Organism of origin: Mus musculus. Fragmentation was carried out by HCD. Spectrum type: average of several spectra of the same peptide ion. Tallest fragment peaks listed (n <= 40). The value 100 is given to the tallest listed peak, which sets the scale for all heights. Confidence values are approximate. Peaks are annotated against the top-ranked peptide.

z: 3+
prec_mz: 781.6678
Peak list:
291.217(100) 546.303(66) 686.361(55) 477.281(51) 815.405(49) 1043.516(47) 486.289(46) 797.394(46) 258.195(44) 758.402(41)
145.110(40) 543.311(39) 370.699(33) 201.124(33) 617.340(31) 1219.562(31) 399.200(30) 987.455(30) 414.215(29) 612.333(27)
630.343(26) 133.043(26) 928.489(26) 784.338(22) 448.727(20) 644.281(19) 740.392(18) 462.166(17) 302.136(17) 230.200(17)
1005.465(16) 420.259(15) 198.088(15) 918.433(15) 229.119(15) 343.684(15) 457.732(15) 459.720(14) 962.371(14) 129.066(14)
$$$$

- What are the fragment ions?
  m/z 291.217: y1
m/z 420.259: y2
m/z 477.281: y3
m/z 644.281: y4
m/z 258.195: b1
m/z 486.289: b3
m/z 543.311: b4
m/z 630.343: b5
m/z 758.402: b6
m/z 918.433: b7
m/z 1005.465: b8
m/z 1219.562: b10
m/z 546.303: y4-H3PO4
m/z 617.340: y5-H3PO4
m/z 784.338: y6-H3PO4
m/z 612.333: b5-H2O
m/z 740.392: b6-H2O
m/z 987.455: b8-H2O
m/z 230.200: a1
m/z 201.124: internal DL-CO
m/z 229.119: internal DL
m/z 302.136: internal SVD
m/z 462.166: internal C[+57.0215]SVD
m/z 133.043: imm. C(cam)
m/z 145.110: tag ion

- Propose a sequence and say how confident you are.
  [+144.1021]-LPMGSQC[+57.0215]SVDLES[+79.9663]AS[+79.9663]GEK[+144.1021]
Estimated probability: 0.99
Close rivals: none close

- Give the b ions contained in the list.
  b1, b3, b4, b5, b6, b7, b8 and b10.

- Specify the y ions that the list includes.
  y1, y2, y3 and y4.

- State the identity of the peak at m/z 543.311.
  The m/z 543.311 peak is b4, meaning the first 4 residues (LPMG), charge 1+.